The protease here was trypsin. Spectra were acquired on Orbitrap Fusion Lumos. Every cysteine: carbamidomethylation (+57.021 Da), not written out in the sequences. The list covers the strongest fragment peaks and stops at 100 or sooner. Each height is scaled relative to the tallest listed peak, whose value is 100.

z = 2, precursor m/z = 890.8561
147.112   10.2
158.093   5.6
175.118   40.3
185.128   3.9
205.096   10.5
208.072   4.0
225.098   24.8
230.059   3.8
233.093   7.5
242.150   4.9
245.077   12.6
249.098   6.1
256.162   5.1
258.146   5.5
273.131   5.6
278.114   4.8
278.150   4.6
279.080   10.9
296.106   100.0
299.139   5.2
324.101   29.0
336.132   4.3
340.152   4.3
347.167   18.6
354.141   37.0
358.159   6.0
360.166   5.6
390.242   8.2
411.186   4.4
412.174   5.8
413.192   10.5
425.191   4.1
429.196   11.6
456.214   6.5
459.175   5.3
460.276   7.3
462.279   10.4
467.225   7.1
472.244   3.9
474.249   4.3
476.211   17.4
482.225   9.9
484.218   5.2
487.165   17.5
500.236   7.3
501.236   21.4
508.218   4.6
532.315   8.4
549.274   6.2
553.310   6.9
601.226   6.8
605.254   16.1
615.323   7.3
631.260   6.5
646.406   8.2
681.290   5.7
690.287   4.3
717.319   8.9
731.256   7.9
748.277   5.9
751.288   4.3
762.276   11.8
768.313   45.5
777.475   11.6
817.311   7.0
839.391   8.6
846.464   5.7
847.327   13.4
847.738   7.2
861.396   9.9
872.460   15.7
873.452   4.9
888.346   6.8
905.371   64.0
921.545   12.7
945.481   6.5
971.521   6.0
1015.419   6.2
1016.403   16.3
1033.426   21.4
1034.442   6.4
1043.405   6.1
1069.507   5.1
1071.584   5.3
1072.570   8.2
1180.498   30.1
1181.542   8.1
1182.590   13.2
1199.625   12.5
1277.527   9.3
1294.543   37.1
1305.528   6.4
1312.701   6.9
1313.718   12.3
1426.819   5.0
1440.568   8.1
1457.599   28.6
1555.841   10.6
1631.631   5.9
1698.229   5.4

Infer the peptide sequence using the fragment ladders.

Precursor (2+) at m/z 890.8561: neutral mass 1779.698 Da.

y ions: C-terminus first, starting mass water plus a proton (19.018):
y1 175.118: +156.100 = R
y3 347.167: +172.049 = a gap (could be D + G, in either order)
y4 476.211: +129.044 = E
y5 605.254: +129.043 = E
y6 768.313: +163.059 = Y
y7 905.371: +137.058 = H
y8 1033.426: +128.055 = Q
y9 1180.498: +147.072 = F
y10 1294.543: +114.045 = N
y11 1457.599: +163.056 = Y
From the final y ion to the full peptide (MH+): 323.11 = a gap (could be C(+57.02) + Y, in either order)

b ladder, starting at 1.007 for a proton, read from the N-terminus:
b2 324.101: +323.094 = a gap (could be C(+57.02) + Y, in either order)
b3 487.165: +163.064 = Y
b5 748.277: +261.112 = a gap (could be F + N, in either order)

The steps fix <gap 323.094>YNFQHYEE<gap 172.049>R, where a mass stands for residues that they leave open.

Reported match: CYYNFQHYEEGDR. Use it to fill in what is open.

The gap of 323.094 is C(cam)Y, calculated 323.094.
The gap of 172.049 is GD, calculated 172.048.
Whole peptide: calculated 1779.695 Da, measured 1779.698.

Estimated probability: 99%
Fragment ions: 296.106 a2, 905.371 y7, 768.313 y6, 175.118 y1, 1294.543 y10, 1180.498 y9, 324.101 b2, 1457.599 y11, 1033.426 y8, 347.167 y3, 487.165 b3, 476.211 y4, 1016.403 y8-NH3, 605.254 y5, 413.192 int FQH, 1277.527 y10-NH3, 1440.568 y11-NH3, 731.256 b5-NH3, 888.346 y7-NH3, 1015.419 y8-H2O, 748.277 b5, 158.093 y1-NH3, 459.175 a3, 278.114 int YN, 508.218 y8-H2O 2+, 751.288 y6-NH3